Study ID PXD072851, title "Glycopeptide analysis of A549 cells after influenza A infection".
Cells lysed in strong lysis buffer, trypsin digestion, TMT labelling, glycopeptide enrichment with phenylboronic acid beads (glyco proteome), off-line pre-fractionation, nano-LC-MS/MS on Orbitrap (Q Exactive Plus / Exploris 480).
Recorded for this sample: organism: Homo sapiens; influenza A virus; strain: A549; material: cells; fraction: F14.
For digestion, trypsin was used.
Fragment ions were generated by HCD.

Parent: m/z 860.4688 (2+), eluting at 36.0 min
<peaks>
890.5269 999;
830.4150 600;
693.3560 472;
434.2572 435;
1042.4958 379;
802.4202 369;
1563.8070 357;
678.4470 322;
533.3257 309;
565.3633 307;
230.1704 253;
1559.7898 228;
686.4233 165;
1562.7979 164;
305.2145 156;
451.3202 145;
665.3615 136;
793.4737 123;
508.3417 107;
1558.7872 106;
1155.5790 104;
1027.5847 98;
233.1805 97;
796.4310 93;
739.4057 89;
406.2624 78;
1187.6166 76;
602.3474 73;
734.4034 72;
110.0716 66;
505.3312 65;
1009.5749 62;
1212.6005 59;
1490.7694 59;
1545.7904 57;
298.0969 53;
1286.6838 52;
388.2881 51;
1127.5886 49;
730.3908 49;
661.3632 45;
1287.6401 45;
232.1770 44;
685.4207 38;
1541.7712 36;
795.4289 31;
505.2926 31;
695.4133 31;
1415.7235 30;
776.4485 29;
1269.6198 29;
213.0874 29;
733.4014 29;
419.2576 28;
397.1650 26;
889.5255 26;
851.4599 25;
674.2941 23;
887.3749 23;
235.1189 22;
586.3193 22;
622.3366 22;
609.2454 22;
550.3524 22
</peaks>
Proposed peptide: [TMTpro]-EVC[Carbamidomethyl]HPDIGGK[TMTpro]
Confidence in the match: confident, 99%
Calculated monoisotopic mass: 1718.9271 Da; Matched intensity: 71%; Bonds covered: 9 of 9; Precursor neutral mass: 1718.923 Da
Interpreted peaks: Imm-H = 110.0716, internal PD = 213.0874, internal HP = 235.1189, internal C[Carbamidomethyl]H = 298.0969, intact tag = 305.2145, internal VC[Carbamidomethyl]H = 397.1650, a1 = 406.2624, b1 = 434.2572, y1 = 451.3202, y7-H2O 2+ = 505.2926, a2 = 505.3312, y2 = 508.3417, b2 = 533.3257, y3 = 565.3633, a3 = 665.3615, y4 = 678.4470, b3 = 693.3560, y5-NH3 = 776.4485, y5 = 793.4737, a4 = 802.4202, b4 = 830.4150, prec-H2O 2+ = 851.4599, y6 = 890.5269, y7-H2O = 1009.5749, y7 = 1027.5847, b6 = 1042.4958, a7 = 1127.5886, b7 = 1155.5790, y8 = 1187.6166, b8 = 1212.6005, b9 = 1269.6198, y9 = 1286.6838